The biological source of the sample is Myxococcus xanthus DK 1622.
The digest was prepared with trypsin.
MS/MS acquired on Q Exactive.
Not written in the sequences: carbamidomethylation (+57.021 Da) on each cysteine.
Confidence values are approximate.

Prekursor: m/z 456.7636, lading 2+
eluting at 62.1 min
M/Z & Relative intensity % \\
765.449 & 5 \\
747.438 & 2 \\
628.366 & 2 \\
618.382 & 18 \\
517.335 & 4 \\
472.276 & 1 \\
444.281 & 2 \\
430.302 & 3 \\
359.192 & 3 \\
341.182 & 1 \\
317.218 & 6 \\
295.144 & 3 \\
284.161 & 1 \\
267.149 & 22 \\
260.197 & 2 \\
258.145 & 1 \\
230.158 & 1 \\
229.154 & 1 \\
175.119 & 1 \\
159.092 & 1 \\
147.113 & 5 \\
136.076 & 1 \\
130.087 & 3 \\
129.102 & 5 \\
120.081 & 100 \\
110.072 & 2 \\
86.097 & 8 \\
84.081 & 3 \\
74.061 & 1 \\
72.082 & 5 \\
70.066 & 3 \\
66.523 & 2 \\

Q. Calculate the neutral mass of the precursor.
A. Applying (m/z − 1.00728) × 2 yields 911.513 Da.

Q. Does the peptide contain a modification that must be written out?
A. No modification to report.

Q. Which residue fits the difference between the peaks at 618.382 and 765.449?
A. Measured gap 147.067 versus residue mass 147.068: a match to phenylalanine (F).

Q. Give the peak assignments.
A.
m/z 74.061: imm(T)
m/z 84.081: imm(K-NH3)
m/z 86.097: imm(L/I)
m/z 120.081: imm(F)
m/z 129.102: y1-H2O
m/z 130.087: y1-NH3
m/z 147.113: y1
m/z 258.145: internal SLG
m/z 260.197: y2
m/z 267.149: a2
m/z 295.144: b2
m/z 317.218: y3
m/z 359.192: internal TSLG
m/z 430.302: y4
m/z 517.335: y5
m/z 618.382: y6
m/z 747.438: y7-H2O
m/z 765.449: y7

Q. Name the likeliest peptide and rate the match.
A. FFTSLGLK [99%]

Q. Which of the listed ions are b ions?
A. b2.